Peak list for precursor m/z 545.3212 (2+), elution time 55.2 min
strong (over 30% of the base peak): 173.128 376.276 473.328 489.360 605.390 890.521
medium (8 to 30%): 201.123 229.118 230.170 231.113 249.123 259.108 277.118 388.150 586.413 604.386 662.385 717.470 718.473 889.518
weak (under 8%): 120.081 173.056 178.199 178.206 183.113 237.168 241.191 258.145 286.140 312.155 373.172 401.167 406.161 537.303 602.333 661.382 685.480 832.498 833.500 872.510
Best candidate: SIGDLDLK(tmt) (99%)
Mods: a TMT 6/10/11-plex tag on K8
Calculated mass: 1088.6280 Da
Precursor error: -0.2 ppm
Backbone bonds with an ion: 6 of 7
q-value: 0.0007
Protein match: Protein phosphatase Mn(2+)-dependent 1K (Ppm1k, Q8BXN7)
Protein positions: 263-270
Order not shown by the fragments: S1-I2
Peak identities: 173.128 (a2), 376.276 (y1), 489.360 (y2), 201.123 (b2), 604.386 (y3), 230.170 (intact tag), 889.518 (y6), 229.118 (internal DL), 717.470 (y4), 286.140 (internal IGD), 183.113 (b2-H2O), 373.172 (b4), 258.145 (b3), 173.056 (internal GD), 401.167 (internal GDLD), 832.498 (y5)

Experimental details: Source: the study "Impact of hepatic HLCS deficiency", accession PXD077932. The sample was taken from Mus musculus. Experimental condition: run type: fraction series; material: liver; genotype: Hlcs floxed; time: 24 h fasted; tmt mix: eGFP-injected control and iCre-injected Hlcs liver knockout; fraction: 20. Digest: trypsin. Instrument: Orbitrap Fusion Lumos, HCD.